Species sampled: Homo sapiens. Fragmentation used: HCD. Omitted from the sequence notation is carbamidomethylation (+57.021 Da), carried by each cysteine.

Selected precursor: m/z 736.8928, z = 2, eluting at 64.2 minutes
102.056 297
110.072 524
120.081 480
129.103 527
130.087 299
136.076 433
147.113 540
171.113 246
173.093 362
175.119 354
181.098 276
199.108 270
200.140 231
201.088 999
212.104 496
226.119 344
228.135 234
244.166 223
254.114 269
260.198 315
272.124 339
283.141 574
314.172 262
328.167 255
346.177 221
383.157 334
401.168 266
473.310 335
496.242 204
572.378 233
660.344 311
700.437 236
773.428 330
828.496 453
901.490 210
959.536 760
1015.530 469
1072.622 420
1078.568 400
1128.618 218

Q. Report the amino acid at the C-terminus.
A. It is lysine (K).

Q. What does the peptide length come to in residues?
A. It has 13 residues.

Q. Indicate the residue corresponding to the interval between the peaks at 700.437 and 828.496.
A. For a gap of 128.059, the match is glutamine (Q), with residue mass 128.059.

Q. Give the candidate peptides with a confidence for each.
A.
1. EAAELMQQVNVLK [0.99]

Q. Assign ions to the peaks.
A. 201.088 b2, 959.536 y8, 147.113 y1, 129.103 y1-18, 828.496 y7, 1072.622 y9, 173.093 a2, 272.124 b3, 473.310 y4, 383.157 b4-18, 260.198 y2, 130.087 y1-17, 102.056 a1, 254.114 b3-18, 401.168 b4, 314.172 internal AEL, 700.437 y6, 228.135 internal QV, 572.378 y5, 200.140 internal QV-28, 496.242 b5-18
Likely interfering peptide: PTFLNQLQSGVNR, 2+, precursor 737.39. Ions: 175.119 y1, 199.108 b2, 346.177 b3, 660.344 y6, 773.428 y7, 901.490 y8, 1015.530 y9, 1128.618 y10